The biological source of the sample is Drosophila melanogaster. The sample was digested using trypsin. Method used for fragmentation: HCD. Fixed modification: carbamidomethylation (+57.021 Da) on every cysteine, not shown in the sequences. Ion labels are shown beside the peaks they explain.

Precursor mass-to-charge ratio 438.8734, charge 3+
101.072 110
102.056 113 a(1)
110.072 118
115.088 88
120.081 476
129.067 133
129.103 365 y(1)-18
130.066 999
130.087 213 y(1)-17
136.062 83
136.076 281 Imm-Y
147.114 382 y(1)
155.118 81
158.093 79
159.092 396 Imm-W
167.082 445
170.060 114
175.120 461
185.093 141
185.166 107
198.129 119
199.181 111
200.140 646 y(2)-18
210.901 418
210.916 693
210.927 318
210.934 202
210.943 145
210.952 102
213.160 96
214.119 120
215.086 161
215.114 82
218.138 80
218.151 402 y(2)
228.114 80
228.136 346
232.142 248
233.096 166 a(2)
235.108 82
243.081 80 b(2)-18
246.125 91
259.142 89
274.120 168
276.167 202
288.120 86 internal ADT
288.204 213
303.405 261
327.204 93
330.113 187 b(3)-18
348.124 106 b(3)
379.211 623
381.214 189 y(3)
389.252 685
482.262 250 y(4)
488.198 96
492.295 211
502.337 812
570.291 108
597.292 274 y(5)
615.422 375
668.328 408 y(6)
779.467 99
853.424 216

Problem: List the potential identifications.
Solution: EMSWIADTYAK (0.99)

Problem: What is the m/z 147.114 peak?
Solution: For m/z 147.114, the assignment is y(1): the last residue (K), charge 1+.

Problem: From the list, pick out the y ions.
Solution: y1, y2, y3, y4, y5 and y6.

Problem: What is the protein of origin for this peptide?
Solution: Glutamate dehydrogenase, mitochondrial (Gdh, P54385), residues 223 to 233.

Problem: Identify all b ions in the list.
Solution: b3.